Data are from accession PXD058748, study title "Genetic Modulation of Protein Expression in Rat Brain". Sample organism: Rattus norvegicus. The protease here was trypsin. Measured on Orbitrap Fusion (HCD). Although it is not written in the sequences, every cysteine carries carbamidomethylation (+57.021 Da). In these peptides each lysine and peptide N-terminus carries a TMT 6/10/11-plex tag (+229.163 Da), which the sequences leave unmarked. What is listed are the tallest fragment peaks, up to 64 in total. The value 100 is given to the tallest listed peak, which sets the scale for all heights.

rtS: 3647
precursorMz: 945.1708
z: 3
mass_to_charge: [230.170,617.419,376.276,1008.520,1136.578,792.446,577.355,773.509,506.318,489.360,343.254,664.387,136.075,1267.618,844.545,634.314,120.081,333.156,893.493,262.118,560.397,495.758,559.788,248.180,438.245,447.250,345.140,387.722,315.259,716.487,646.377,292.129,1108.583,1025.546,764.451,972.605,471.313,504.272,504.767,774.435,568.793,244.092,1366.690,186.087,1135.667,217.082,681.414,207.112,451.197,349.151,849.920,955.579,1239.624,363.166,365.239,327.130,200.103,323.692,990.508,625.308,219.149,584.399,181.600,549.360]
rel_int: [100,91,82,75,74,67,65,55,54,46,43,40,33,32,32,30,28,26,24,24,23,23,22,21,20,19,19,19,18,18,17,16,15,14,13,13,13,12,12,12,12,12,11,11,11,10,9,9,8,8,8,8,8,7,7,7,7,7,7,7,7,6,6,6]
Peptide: IYASQTDQMVFNAYQAGVGALK
Match probability: 99%
Molecular formula: C122[13C]8H203N29[15N]2O37S; Theoretical neutral mass: 2832.4886 Da; Precursor error: +0.7 ppm; Cleavages seen: 19 of 21; Organism: Rattus norvegicus; Neutral mass: 2832.491 Da; Order not shown by the fragments: F11-A13
Interpreted peaks:
376.276	y1
489.360	y2
560.397	y3
617.419	y4
716.487	y5
773.509	y6
844.545	y7
972.605	y8
1135.667	y9
343.254	b1
506.318	b2
577.355	b3
664.387	b4
792.446	b5
893.493	b6
1008.520	b7
1136.578	b8
1267.618	b9
1366.690	b10
955.579	y8-NH3
646.377	b4-H2O
774.435	b5-H2O
990.508	b7-H2O
315.259	a1
549.360	a3
764.451	a5
1108.583	a8
1239.624	a9
186.087	int(NA)
200.103	int(QA)
217.082	int(TD)
244.092	int(DQ)
262.118	int(FN)
292.129	int(YQ)
327.130	int(QTD-H2O)
333.156	int(FNA)
345.140	int(QTD)
349.151	int(NAY)
363.166	int(AYQ)
120.081	imm F
136.075	imm Y
230.170	cleaved tag